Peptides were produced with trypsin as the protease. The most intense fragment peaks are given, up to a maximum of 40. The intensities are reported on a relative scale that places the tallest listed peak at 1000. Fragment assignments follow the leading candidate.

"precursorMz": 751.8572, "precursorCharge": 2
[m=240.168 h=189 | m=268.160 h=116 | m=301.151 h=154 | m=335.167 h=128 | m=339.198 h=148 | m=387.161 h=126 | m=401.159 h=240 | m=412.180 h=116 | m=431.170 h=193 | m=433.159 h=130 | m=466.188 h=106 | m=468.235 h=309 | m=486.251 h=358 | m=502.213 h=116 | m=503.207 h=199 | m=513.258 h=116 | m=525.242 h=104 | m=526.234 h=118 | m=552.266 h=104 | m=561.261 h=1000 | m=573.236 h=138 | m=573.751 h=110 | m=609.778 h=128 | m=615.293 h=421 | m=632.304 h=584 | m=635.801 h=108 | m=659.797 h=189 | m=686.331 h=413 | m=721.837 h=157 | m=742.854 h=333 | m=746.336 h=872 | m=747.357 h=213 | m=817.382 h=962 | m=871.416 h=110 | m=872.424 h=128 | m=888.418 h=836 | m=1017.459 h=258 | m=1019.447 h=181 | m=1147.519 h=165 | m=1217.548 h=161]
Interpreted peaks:
y3+ 335.167
y5+ 561.261
y6+ 632.304
y7+ 746.336
y8+ 817.382
y9+ 888.418
y10+ 1017.459
y11++ 573.751
y12+ 1217.548
y13++ 659.797
b5+ 486.251
b6+ 615.293
b7+ 686.331
b9+ 871.416
b3-H2O+ 268.160
b4-H2O+ 339.198
b5-H2O+ 468.235
p-H2O++ 742.854
int. NAPE 412.180
Leading candidate: ALTAEEAANAPEGMK - 99%
Modifications: none
Elemental formula: C62H103N17O24S
Error: -5.6 ppm
Share of listed intensity explained: 70%
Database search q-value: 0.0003
Neutral mass: 1501.700 Da
Residues the ladder does not order: A1-L2, P11-E12, G13-K15